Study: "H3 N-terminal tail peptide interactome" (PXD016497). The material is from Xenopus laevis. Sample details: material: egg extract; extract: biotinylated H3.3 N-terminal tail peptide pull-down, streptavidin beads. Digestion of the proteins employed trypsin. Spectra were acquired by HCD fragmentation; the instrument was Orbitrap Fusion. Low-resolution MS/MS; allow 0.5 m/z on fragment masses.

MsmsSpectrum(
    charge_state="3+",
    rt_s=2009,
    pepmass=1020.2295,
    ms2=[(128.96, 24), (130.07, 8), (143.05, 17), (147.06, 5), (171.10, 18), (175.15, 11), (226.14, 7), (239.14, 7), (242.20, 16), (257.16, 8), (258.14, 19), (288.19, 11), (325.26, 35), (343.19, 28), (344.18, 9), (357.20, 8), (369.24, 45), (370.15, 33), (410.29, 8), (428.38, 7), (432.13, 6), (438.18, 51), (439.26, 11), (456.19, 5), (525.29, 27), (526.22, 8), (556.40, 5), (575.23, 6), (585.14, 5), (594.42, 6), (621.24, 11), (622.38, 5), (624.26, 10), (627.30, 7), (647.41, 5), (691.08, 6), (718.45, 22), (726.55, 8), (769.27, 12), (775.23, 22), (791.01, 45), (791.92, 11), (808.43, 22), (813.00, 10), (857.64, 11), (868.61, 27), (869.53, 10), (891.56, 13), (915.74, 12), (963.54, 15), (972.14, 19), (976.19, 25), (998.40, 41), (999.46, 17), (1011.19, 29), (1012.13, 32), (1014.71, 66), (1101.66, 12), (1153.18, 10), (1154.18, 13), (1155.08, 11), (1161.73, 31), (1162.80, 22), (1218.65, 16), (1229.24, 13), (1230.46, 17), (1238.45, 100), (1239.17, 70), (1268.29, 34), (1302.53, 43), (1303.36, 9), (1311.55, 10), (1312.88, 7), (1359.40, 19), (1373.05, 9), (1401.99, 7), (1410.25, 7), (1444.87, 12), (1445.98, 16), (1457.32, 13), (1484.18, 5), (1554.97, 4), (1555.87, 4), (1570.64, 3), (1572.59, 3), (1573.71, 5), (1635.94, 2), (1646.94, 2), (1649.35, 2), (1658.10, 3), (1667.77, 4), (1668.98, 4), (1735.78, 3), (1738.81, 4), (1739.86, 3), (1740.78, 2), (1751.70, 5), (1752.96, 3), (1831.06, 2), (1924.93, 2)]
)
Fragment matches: 147.06 -> y1+ +K, 438.18 -> y3+ +YQ, 525.29 -> y4+ +S, 624.26 -> y5+ +V, 369.24 -> y6++ +I, 808.43 -> y7+ +A, 1572.59 -> y13+, 915.74 -> y15++ +EK, 691.08 -> y17+++ +LQ, 1154.18 -> y19++ +HV, 1238.45 -> y21++ +PA, 1302.53 -> y22++ +K, 1444.87 -> y25++ +ATI, 963.54 -> y25+++, 171.10 -> b2+ +AV, 242.20 -> b3+ +A, 343.19 -> b4+ +T, 456.19 -> b5+ +I, 1101.66 -> b11+, 1161.73 -> b21++, 1218.65 -> b22++ +I, 1311.55 -> b24++ +VS, 257.16 -> y2-H2O+, 258.14 -> y2-NH3+, 1229.24 -> y21-H2O++, 325.26 -> b4-H2O+, 143.05 -> a2+, 556.40 -> a6+, 868.61 -> y22+++ or b24-H2O+++, 439.26 -> y3+ isotope, 526.22 -> y4+ isotope
Interpretation: AVATIKPAHVLQEKEEQHQIAIVSYQK
Probability: 0.99
Molecular formula: C137H224N38O41
Mass error: +1.8 ppm
Share of listed intensity explained: 42%
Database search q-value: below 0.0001
Protein: Eukaryotic translation initiation factor 3 subunit A (eif3a.L, A0A1L8FIA3)
Location: 533-559
Species: Xenopus laevis
Precursor neutral mass: 3057.667 Da
Residues whose order the peaks leave open: A1-V2, P7-A8, H9-V10, E13-K14, E15-I20, Y25-Q26